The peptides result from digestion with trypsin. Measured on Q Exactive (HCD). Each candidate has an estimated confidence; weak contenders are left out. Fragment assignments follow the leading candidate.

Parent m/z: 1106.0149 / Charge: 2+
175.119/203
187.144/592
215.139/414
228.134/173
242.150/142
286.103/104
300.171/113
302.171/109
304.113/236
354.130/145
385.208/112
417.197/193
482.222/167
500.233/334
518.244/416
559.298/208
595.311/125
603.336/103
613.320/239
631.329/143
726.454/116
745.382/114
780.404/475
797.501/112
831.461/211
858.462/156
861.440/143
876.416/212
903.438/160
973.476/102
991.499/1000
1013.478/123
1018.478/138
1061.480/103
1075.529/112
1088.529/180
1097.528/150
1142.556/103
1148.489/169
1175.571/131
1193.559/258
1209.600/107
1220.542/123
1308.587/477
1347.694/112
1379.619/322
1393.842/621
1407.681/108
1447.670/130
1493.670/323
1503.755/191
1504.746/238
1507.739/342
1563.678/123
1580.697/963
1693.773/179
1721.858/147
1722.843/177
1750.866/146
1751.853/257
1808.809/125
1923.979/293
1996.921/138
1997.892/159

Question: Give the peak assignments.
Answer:
ion	m/z
a2	187.144
b2	215.139
int(STD-H2O)	286.103
int(IW)	300.171
b3	302.171
int(STD)	304.113
b4-H2O	385.208
int(ISTD)	417.197
b5-H2O	500.233
b5	518.244
int(PNPHI)	559.298
a6	603.336
b6-H2O	613.320
b6	631.329
int(PNPHIW)	745.382
y6	780.404
b9	903.438
y8	991.499
y10	1193.559
y11	1308.587
y12	1379.619
y13	1493.670
y14-NH3	1563.678
y14	1580.697
y15	1693.773
y16	1808.809

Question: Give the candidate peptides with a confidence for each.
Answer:
1. TISTDISNADSDPNPHIWLD, probability 0.99

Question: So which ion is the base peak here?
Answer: m/z 991.499 is labelled y8, which refers to the last 8 residues (PNPHIWLD), charge 1+.

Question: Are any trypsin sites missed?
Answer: Missed sites: 0.

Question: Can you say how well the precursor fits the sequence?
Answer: The calculated value is m/z 1106.0137, and the resulting error is +1.1 ppm.

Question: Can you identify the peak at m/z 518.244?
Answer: It is b5 at m/z 518.244: the first 5 residues (TISTD), charge 1+.